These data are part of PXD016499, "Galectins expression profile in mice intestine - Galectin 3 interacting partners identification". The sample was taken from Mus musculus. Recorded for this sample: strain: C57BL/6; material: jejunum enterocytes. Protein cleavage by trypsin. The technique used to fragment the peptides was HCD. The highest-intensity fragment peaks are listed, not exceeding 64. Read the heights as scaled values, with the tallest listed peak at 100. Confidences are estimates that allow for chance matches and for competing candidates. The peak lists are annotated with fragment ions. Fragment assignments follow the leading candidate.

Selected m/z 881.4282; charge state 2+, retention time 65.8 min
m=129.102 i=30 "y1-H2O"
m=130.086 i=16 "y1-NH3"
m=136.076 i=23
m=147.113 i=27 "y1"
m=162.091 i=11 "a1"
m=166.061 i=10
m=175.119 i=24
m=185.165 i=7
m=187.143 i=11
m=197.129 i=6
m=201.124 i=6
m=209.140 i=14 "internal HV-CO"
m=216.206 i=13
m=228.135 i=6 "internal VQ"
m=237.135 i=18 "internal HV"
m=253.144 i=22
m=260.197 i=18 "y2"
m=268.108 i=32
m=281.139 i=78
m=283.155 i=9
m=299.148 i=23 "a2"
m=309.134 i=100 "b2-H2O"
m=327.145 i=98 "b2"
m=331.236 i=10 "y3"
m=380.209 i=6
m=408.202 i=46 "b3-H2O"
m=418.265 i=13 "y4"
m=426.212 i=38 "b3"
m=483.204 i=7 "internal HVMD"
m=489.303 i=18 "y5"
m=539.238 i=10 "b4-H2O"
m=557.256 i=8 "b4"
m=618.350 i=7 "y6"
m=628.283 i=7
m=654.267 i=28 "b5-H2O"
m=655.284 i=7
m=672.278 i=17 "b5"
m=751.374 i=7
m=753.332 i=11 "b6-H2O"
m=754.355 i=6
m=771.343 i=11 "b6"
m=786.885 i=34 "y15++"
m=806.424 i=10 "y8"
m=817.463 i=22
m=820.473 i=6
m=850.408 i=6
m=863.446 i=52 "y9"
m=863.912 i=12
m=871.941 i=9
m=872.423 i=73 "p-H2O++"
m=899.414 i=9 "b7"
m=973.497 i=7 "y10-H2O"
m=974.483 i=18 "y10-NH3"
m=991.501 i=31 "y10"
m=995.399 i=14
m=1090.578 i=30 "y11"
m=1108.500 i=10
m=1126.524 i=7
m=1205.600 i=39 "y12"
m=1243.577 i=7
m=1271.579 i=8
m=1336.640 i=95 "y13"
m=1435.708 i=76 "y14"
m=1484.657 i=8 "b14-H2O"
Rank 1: (+42.01)-FHVMDVQGSTEASAIK - probable
Chemical formula: C76H120N20O26S; Calculated mass: 1760.8403 Da; Mass error: +0.9 ppm; Share of listed intensity explained: 74%; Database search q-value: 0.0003; From protein: Protein disulfide-isomerase A4 (Pdia4, P08003); Position in protein: 364-379